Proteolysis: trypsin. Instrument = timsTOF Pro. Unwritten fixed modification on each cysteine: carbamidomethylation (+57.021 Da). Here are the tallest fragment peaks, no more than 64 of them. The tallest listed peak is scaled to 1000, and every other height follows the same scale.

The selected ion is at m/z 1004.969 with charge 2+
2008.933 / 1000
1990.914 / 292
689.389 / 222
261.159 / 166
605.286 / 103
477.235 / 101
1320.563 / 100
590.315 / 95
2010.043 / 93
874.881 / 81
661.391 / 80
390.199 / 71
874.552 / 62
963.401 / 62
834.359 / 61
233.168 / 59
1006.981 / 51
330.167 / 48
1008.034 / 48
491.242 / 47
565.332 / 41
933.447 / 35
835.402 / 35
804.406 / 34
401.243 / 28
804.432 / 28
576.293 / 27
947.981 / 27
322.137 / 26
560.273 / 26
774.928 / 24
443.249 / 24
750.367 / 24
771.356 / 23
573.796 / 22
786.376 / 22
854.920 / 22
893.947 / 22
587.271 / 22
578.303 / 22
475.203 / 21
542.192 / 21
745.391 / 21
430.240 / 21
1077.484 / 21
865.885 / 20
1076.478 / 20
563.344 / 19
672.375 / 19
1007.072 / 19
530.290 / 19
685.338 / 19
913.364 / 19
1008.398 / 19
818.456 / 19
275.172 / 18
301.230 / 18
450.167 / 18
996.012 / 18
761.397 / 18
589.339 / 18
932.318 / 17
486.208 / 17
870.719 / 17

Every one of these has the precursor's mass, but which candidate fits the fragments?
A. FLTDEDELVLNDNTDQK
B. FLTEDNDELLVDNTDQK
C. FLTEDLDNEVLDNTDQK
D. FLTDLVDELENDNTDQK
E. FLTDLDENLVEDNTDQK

Pick D, FLTDLVDELENDNTDQK. b and y ions matched: 8 for A, 7 for B, 7 for C, 15 for D and 8 for E.

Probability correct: 0.99
Marked peaks:
y2	275.172
y3	390.199
y4	491.242
y5	605.286
y7	834.359
y8	963.401
y9	1076.478
y11	1320.563
y15^2+	874.881
b2	261.159
b4	477.235
b5	590.315
b6	689.389
b7	804.406
b8	933.447
y5-H2O	587.271
y15-H2O^2+	865.885
a2	233.168
a6	661.391
p	2008.933
LTD internal	330.167
LTDL internal	443.249
y9 isotope	1077.484